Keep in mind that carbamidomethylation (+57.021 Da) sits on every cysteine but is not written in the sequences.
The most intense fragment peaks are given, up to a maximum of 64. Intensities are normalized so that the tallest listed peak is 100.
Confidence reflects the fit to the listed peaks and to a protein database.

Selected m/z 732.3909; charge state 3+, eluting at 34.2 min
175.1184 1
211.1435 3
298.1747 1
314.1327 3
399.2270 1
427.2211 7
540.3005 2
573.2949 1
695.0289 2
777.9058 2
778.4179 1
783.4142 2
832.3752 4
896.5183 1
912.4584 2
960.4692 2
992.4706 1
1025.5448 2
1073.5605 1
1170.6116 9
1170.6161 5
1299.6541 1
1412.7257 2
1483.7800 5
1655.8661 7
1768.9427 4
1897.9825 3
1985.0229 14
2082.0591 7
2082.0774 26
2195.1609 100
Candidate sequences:
1) IPSEITAALEPIKDNEEAVR | 99%
Formula: C95H159N25O34 | Calculated mass: 2194.1481 Da | Mass error: +1.2 ppm | Share of listed intensity explained: 90% | Backbone bonds with an ion: 14 of 19 | Source protein: Methylenetetrahydrofolate reductase (CEY00_Acc00387, A0A2R6S0G5) | Protein's organism: Actinidia chinensis | Order not fixed by the main ion series: D14-V19
Marked peaks: 175.1184 y1; 211.1435 b2; 298.1747 b3; 314.1327 internal-PSE; 427.2211 b4; 540.3005 b5; 777.9058 y14++; 783.4142 b8; 832.3752 y7; 896.5183 b9; 960.4692 y8; 1025.5448 b10; 1073.5605 y9; 1170.6116 y10; 1299.6541 y11; 1412.7257 y12; 1483.7800 y13; 1655.8661 y15; 1768.9427 y16; 1897.9825 y17; 1985.0229 y18; 2082.0774 y19; 2195.1609 p

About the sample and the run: The sample material stems from Actinidia chinensis. Sample conditions: material: extracellular vesicles from pollen; treatment: germinated pollen; medium: germination medium (10% sucrose, boric acid, calcium nitrate). Proteins were cut into peptides with trypsin. Measurements were performed with TripleTOF 6600 as the instrument.